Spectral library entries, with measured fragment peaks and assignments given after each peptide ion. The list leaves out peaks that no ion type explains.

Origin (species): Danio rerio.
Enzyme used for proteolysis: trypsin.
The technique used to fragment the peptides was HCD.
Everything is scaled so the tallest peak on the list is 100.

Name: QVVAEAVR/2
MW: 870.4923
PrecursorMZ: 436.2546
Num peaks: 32
101.071 7 a1
102.055 3 immonium E
143.118 6 internal VA-CO
158.093 4 y1-NH3
171.113 6 internal VA
175.120 22 y1
200.140 37 a2
201.088 5 internal AE
210.124 22 b2-H2O
211.109 5 b2-NH3
228.135 12 b2
257.161 4 y2-NH3
272.125 3 internal AEA
274.188 3 y2
300.157 4 internal VAE
309.194 5 b3-H2O
310.176 11 b3-NH3
328.199 4 y3-NH3
345.225 27 y3
371.193 3 internal VAEA
380.232 2 b4-H2O
381.215 2 b4-NH3
427.249 37 parent-H2O++
456.260 3 y4-H2O
474.268 29 y4
509.274 2 b5-H2O
527.296 3 y5-H2O
545.305 81 y5
580.312 3 b6-H2O
627.347 2 y6-NH3
644.374 100 y6
743.444 7 y7
Conf.: 0.99

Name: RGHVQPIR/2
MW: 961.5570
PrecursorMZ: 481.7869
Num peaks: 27
110.071 47 immonium H
112.087 10 immonium R-NH3
157.109 10 y1-H2O
158.093 6 y1-NH3
175.119 55 y1
183.149 13 internal PI-CO
197.104 10 b2-NH3
211.145 5 internal PI
214.130 6 b2
281.150 4 b5-NH3++
289.662 16 b5++
338.189 5 b6++
351.188 5 b3
368.231 25 y3-NH3
375.227 9 y6++
385.257 10 y3
403.737 5 y7++
473.273 100 parent-NH3++
513.314 8 y4
550.323 14 a5
561.290 10 b5-NH3
578.316 35 b5
612.386 9 y5
749.444 12 y6
760.460 32 a7
788.455 28 b7
806.467 25 y7
Conf.: 0.99